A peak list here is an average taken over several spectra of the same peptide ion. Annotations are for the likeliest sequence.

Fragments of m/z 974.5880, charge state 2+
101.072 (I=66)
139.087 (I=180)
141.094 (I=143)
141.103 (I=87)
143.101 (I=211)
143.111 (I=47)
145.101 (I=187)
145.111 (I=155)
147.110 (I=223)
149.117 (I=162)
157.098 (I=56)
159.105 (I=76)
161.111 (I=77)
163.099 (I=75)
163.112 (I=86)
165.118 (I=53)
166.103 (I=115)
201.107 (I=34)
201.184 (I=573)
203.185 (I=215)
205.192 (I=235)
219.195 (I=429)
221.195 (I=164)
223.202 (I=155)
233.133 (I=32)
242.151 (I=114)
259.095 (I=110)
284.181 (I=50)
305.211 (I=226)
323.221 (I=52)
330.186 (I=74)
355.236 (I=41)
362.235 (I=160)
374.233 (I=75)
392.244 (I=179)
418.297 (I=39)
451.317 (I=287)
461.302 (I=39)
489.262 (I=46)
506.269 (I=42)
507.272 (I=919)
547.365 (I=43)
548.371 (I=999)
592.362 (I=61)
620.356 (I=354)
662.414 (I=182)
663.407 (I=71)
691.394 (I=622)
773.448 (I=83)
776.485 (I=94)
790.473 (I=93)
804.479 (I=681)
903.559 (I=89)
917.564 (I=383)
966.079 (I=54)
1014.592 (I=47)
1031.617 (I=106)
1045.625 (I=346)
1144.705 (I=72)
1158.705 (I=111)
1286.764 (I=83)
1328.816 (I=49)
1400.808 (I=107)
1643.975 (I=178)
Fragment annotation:
451.317	y(1)
548.371	y(2)
662.414	y(3)
790.473	y(4)
903.559	y(5)
1031.617	y(6)
1144.705	y(7)
1328.816	y(9)
392.244	b(1)
507.272	b(2)
620.356	b(3)
691.394	b(4)
804.479	b(5)
917.564	b(6)
1045.625	b(7)
1158.705	b(8)
1286.764	b(9)
1400.808	b(10)
773.448	y(4)-17
1014.592	y(6)-17
489.262	b(2)-18
592.362	a(3)
663.407	a(4)
776.485	a(5)
966.079	prec-17^2
242.151	IQ internal
355.236	LIQ internal
101.072	Imm-Q
305.211	intact tag
Top candidate: [iTRAQ8plex]-SDIALIQIQNPK[iTRAQ8plex], confident
Modifications: an iTRAQ 8-plex tag on the N-terminus and an iTRAQ 8-plex tag on K12; Elemental formula: C73[13C]14H150N22[15N]2O25; Share of listed intensity explained: 59%; From protein: Periplasmic serine endoprotease DegP (degP, P0C0V0); Organism: Escherichia coli

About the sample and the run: The sample derives from Escherichia coli. Fragmented using HCD.